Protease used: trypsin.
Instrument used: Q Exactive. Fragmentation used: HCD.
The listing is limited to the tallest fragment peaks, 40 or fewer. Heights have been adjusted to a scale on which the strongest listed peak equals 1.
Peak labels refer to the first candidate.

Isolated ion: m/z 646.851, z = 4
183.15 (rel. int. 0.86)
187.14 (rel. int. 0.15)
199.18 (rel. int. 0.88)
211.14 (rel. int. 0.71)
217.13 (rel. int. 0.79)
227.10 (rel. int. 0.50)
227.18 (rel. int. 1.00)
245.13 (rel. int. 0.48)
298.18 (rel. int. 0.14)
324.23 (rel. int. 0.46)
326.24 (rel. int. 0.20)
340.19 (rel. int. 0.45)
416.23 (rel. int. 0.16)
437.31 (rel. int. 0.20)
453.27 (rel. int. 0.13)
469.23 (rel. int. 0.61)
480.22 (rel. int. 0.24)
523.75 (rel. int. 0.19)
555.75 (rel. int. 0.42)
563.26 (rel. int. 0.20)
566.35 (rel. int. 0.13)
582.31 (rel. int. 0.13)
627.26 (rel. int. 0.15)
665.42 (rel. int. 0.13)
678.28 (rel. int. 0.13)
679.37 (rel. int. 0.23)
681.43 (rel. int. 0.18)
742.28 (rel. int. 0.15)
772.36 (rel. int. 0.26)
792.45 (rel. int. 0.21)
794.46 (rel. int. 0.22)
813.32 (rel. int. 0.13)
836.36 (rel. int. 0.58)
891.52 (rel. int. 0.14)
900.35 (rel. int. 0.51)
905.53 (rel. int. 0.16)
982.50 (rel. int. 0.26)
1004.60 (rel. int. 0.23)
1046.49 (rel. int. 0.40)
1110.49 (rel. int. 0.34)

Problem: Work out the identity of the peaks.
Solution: 199.18: a2, 227.18: b2, 298.18: int(PIS), 324.23: int(PLI), 326.24: b3, 340.19: int(PEI), 416.23: y4-64, 437.31: int(PLIL), 453.27: int(IEPL), 469.23: int(PEIE), 480.22: y4, 523.75: y10-64^2+, 555.75: y10^2+, 563.26: y5-64, 627.26: y5, 665.42: b6, 678.28: y6-64, 679.37: int(PEIEPL), 681.43: int(PLILPF), 742.28: y6, 794.46: b7, 813.32: y7, 836.36: y8-64, 891.52: b8, 900.35: y8, 1004.60: b9, 1046.49: y10-64, 1110.49: y10

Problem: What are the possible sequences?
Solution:
1) LIVPEIEPLILPFPISADM[+15.9949]SAM[+15.9949]R - high

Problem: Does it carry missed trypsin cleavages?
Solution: No missed sites.

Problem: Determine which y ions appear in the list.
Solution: y4, y5, y6, y7, y8 and y10.